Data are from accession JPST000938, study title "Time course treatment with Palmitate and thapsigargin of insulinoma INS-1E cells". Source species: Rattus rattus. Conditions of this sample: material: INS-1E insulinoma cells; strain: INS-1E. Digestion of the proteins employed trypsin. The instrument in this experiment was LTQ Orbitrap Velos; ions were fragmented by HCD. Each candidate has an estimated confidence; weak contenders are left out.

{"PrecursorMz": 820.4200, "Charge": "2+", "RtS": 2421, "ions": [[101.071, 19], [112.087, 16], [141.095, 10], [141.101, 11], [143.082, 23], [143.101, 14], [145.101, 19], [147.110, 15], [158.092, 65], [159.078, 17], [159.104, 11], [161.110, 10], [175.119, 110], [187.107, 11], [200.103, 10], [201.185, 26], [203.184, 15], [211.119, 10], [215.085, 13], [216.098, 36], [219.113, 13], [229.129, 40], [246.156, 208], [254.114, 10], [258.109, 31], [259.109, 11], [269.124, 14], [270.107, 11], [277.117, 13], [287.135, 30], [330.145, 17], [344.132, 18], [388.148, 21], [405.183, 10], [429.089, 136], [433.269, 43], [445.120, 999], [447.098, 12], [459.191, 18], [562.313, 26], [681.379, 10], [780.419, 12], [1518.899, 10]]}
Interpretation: [iTRAQ8plex]-QEFAASQAAADAR
Chance of being right: 90%
Other candidates: none
Mods: an iTRAQ 8-plex tag on the N-terminus; Elemental formula: C62[13C]7H110N21[15N]O24; Theoretical neutral mass: 1638.8269 Da; Explained intensity: 29%; Bonds covered: 5 of 12; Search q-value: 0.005; Order not shown by the fragments: F3-A4, A5-D11
Peak labels: Q immonium 101.071, R-NH3 immonium 112.087, y1-NH3 158.092, y1 175.119, y2-NH3 229.129, y2 246.156, int. AAD 258.109, int. AAD isotope 259.109, int. ASQ-H2O 269.124, int. ASQ 287.135, b1 433.269, b2 562.313, b4 780.419